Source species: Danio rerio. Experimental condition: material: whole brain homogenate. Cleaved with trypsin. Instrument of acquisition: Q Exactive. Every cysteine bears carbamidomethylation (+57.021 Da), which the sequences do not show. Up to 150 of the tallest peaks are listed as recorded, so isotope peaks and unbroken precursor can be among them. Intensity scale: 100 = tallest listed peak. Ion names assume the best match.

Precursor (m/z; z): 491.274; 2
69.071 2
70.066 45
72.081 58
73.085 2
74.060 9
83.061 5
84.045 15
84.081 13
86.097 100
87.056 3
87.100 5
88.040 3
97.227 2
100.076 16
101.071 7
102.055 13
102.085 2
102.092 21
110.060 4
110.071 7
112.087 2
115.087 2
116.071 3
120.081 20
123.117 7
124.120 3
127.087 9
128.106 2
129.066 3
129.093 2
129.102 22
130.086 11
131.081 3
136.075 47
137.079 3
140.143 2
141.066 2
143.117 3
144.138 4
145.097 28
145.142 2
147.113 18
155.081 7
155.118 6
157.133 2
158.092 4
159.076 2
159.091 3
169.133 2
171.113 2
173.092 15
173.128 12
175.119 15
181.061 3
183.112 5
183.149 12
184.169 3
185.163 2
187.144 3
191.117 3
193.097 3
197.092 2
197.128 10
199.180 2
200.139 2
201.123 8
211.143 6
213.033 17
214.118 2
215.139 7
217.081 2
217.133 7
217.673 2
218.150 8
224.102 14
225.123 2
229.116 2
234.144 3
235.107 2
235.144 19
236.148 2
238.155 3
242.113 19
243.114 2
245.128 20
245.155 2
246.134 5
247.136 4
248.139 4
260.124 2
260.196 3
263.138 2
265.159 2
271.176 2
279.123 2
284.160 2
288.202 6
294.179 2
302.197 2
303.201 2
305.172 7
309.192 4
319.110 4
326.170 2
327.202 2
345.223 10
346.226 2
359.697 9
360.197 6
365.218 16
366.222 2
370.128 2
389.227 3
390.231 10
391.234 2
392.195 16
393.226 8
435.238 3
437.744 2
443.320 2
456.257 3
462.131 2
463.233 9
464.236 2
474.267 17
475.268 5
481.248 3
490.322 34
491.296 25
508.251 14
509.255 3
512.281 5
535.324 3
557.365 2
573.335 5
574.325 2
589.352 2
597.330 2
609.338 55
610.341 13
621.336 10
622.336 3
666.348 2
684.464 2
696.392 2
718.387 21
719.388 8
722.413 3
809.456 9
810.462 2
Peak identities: 147.113 = y1 +K; 218.150 = y2 +A; 365.218 = y3 +F; 512.281 = y4 +F; 609.338 = y5 +P; 305.172 = y5++; 722.413 = y6 +I; 809.456 = y7 +S; 173.092 = b2 +AT; 260.124 = b3 +S; 129.102 = y1-H2O; 130.086 = y1-NH3; 200.139 = y2-H2O; 201.123 = y2-NH3; 155.081 = b2-H2O; 242.113 = b3-H2O; 145.097 = a2; 392.195 = int PFF; 463.233 = int PFFA; 70.066 = immonium P; 74.060 = immonium T; 84.081 = immonium K-NH3; 86.097 = immonium L/I; 120.081 = immonium F; 87.100 = immonium L/I iso1; 243.114 = b3-H2O iso1; 366.222 = y3 iso1; 464.236 = int PFFA iso1; 610.341 = y5 iso1; 810.462 = y7 iso1
Likeliest peptide: ATSIPFFAK
Estimated confidence: 99%
Mods: none
Formula: C48H72N10O12
Explained intensity: 39%
Bonds covered: 7 of 8
Protein match: Dihydropyrimidine dehydrogenase [NADP(+)] (dpyd, Q6NYG8)
Protein positions: 701-709
Organism: Danio rerio
Precursor neutral mass: 980.533 Da